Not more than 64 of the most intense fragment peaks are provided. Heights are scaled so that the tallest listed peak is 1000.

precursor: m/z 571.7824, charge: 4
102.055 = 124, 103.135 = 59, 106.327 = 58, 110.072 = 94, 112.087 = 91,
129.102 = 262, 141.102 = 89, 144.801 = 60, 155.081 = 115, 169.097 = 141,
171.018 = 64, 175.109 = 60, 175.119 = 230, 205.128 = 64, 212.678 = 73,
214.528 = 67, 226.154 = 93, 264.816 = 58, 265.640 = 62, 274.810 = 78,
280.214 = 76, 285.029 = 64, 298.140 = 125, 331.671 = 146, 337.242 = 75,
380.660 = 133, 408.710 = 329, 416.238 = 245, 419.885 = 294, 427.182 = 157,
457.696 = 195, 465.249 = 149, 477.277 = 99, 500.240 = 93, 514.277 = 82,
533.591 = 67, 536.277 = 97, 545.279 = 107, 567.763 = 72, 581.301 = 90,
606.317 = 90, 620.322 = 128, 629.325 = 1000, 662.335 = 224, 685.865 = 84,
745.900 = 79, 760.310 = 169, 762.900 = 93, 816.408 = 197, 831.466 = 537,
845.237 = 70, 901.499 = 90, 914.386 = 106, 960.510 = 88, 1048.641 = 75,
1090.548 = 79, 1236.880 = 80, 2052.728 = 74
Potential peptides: none found
Neutral mass: 2283.100 Da

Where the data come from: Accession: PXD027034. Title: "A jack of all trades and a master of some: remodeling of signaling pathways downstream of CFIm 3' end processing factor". Organism(s): Homo sapiens. Acquisition instrument: Q Exactive HF.